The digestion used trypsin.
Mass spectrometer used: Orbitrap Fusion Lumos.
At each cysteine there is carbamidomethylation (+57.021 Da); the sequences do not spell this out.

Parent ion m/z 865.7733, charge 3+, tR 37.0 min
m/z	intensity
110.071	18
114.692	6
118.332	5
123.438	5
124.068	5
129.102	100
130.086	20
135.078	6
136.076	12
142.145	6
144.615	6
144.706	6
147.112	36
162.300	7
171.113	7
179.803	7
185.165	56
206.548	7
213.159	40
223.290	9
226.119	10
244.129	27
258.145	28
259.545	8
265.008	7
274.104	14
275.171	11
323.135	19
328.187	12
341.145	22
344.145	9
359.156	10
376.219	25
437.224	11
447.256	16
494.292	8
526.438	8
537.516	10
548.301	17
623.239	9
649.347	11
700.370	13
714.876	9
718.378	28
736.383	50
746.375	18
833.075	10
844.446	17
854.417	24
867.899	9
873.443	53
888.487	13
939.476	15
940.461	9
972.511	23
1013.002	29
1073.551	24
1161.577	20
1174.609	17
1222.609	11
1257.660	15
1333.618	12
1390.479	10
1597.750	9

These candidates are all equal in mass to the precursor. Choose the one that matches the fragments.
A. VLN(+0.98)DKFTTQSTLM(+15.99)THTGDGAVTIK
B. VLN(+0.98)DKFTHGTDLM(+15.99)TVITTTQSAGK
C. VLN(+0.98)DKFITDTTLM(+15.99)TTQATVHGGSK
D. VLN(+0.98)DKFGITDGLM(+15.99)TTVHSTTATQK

Chosen: D (VLN(+0.98)DKFGITDGLM(+15.99)TTVHSTTATQK). The b and y ion matches total 7 for A, 7 for B, 6 for C and 21 for D.

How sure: almost certain, 99%
Explained peaks: 110.071 H immonium, 129.102 y1-H2O, 130.086 y1-NH3, 147.112 y1, 171.113 int(GI), 185.165 a2, 213.159 b2, 244.129 int(DK), 258.145 y2-NH3, 274.104 int(TDG), 275.171 y2, 328.187 b3, 344.145 int(LN(+0.98)D), 359.156 int(N(+0.98)DK), 376.219 y3, 437.224 y8++, 447.256 y4, 548.301 y5, 649.347 y6, 700.370 b6-H2O, 718.378 b6, 736.383 y7, 746.375 y14++, 854.417 y16++, 873.443 y8, 888.487 b8, 939.476 y18++, 972.511 y9, 1013.002 y19++, 1073.551 y10, 1161.577 b11, 1174.609 y11